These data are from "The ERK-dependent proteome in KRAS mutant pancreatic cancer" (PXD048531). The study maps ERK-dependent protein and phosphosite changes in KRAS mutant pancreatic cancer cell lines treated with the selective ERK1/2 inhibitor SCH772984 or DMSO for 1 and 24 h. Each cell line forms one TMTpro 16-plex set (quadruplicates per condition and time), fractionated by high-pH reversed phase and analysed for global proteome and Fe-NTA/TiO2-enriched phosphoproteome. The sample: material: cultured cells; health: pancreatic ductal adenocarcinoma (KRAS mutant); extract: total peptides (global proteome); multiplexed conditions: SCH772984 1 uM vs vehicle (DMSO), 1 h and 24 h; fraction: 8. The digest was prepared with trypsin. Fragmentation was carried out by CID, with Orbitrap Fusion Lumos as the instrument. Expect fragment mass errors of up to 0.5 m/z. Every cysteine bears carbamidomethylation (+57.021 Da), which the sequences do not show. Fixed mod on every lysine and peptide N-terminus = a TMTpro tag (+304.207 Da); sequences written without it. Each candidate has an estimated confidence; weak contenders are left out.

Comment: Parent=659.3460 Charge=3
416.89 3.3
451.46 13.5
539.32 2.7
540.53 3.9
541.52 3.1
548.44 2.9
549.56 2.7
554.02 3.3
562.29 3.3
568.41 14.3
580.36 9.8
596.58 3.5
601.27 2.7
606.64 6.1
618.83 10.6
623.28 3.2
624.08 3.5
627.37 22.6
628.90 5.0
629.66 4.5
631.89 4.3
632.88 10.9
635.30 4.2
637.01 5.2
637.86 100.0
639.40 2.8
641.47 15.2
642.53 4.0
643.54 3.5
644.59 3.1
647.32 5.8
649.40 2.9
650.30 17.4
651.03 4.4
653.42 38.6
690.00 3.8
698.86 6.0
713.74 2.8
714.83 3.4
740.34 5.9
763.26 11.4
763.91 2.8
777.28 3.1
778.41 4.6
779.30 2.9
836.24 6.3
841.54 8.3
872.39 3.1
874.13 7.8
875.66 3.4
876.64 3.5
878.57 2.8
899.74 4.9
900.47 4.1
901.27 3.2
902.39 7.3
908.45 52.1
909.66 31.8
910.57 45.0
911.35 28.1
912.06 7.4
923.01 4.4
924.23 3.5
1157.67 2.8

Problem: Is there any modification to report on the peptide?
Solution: None.

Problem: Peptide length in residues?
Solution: 11 residues long.

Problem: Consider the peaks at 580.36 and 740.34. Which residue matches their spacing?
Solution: The residue mass of cysteine (C) with carbamidomethylation is 160.03, which matches the gap of 159.98.

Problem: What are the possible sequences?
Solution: RIEESSETCEK [0.99]

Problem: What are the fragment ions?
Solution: [(451.46, "y1+ or b5-H2O++"), (568.41, "b7++"), (580.36, "y2+"), (618.83, "b8++"), (653.42, "precursor-H2O+++"), (740.34, "y3+"), (763.26, "b10++"), (841.54, "y4+")]

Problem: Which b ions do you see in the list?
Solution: b7, b8 and b10.

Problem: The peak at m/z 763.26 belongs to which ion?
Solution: m/z 763.26 is labelled b10++, which refers to the first 10 residues (RIEESSETCE), charge 2+.